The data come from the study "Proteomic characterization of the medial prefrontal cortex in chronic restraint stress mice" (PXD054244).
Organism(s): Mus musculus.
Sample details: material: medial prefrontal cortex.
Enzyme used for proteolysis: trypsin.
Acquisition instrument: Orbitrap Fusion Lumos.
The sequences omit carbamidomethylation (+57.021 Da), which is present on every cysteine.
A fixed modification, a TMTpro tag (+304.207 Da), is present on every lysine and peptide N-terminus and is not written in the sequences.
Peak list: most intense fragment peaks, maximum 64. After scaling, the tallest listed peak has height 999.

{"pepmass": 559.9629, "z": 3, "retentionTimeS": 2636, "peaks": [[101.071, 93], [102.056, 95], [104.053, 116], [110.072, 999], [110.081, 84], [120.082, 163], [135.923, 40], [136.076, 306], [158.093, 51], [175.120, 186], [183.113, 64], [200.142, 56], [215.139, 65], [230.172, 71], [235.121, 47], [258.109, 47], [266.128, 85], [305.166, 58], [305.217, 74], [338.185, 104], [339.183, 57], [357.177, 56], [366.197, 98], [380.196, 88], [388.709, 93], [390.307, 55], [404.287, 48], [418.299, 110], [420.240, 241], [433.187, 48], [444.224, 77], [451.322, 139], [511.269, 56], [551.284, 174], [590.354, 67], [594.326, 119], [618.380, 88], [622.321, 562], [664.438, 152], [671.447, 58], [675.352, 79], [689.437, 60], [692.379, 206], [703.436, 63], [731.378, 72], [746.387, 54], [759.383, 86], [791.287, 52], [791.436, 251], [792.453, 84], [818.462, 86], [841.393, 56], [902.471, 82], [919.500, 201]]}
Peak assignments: y(1) at 175.120; y(5) at 692.379; y(6) at 791.436; y(7) at 919.500; b(1) at 420.240; b(2) at 551.284; b(3) at 622.321; b(4) at 759.383; b(4)^2 at 380.196; b(5)^2 at 444.224; y(1)-NH3 at 158.093; y(2)-NH3 at 305.166; y(5)-NH3 at 675.352; y(7)-NH3 at 902.471; a(3) at 594.326; internal QE at 258.109; internal HQ at 266.128; internal VQE at 357.177; imm. Q at 101.071; imm. E at 102.056; imm. M at 104.053; imm. H at 110.072; imm. F at 120.082; whole tag at 305.217
Suggested sequence: DMAHQVQELFR
Assignment confidence: 0.99
Mods: only the fixed ones | Molecular formula: C67[13C]7H117N19[15N]2O21S | Bonds covered: 7 of 10